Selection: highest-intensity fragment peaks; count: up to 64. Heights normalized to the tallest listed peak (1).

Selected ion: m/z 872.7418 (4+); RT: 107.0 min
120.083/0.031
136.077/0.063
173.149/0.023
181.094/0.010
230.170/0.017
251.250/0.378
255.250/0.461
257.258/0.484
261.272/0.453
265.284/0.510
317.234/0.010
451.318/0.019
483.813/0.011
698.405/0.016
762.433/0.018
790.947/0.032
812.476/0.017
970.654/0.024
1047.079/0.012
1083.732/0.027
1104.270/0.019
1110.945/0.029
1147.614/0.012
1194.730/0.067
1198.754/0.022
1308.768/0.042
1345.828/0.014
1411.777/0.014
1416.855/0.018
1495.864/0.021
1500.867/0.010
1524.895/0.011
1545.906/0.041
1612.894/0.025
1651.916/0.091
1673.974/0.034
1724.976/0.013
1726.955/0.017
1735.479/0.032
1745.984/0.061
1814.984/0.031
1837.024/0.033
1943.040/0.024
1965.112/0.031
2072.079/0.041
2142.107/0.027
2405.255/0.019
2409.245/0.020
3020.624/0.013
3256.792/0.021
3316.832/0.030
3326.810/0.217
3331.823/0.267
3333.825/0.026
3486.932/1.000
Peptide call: (tmtpro)-K(tmtpro)QTIDNSQGAYQEAFDISK(tmtpro)K(tmtpro) (confidence 0.99)
Modifications: a TMTpro tag on the N-terminus, a TMTpro tag on K1, a TMTpro tag on K19 and a TMTpro tag on K20 | Precursor mass error: -2.4 ppm | Explained intensity: 14% | Bonds covered: 16 of 19 | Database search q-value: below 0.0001 | Measured neutral mass: 3486.938 Da | Stretches of unproven order: K1-T3, S18-K19
Matched peaks:
120.083/0.031 = ?
136.077/0.063 = Y immonium
173.149/0.023 = ?
181.094/0.010 = ?
230.170/0.017 = ?
251.250/0.378 = ?
255.250/0.461 = ?
257.258/0.484 = ?
261.272/0.453 = ?
265.284/0.510 = ?
317.234/0.010 = ?
451.318/0.019 = y1
483.813/0.011 = b3++
698.405/0.016 = b7++
762.433/0.018 = b8++
790.947/0.032 = b9++
812.476/0.017 = ?
970.654/0.024 = y3
1047.079/0.012 = y13++
1083.732/0.027 = y4
1104.270/0.019 = ?
1110.945/0.029 = ?
1147.614/0.012 = y15++
1194.730/0.067 = b5
1198.754/0.022 = y5
1308.768/0.042 = b6
1345.828/0.014 = y6
1411.777/0.014 = ?
1416.855/0.018 = y7
1495.864/0.021 = ?
1500.867/0.010 = ?
1524.895/0.011 = ?
1545.906/0.041 = y8
1612.894/0.025 = ?
1651.916/0.091 = b10
1673.974/0.034 = y9
1724.976/0.013 = ?
1726.955/0.017 = ?
1735.479/0.032 = ?
1745.984/0.061 = ?
1814.984/0.031 = b11
1837.024/0.033 = y10
1943.040/0.024 = b12
1965.112/0.031 = ?
2072.079/0.041 = b13
2142.107/0.027 = ?
2405.255/0.019 = ?
2409.245/0.020 = y16
3020.624/0.013 = b19-NH3
3256.792/0.021 = ?
3316.832/0.030 = ?
3326.810/0.217 = ?
3331.823/0.267 = ?
3333.825/0.026 = ?
3486.932/1.000 = ?

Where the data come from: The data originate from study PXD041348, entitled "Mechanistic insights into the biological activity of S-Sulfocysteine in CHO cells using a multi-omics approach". Source species: Cricetulus griseus. Sample conditions: run type: fraction series; strain: CHO-K1 GS; material: cells; extract: tryptic peptides, high pH reversed-phase fraction; fraction: fraction 3. The peptides come from proteins digested with trypsin. Data were collected on timsTOF Pro.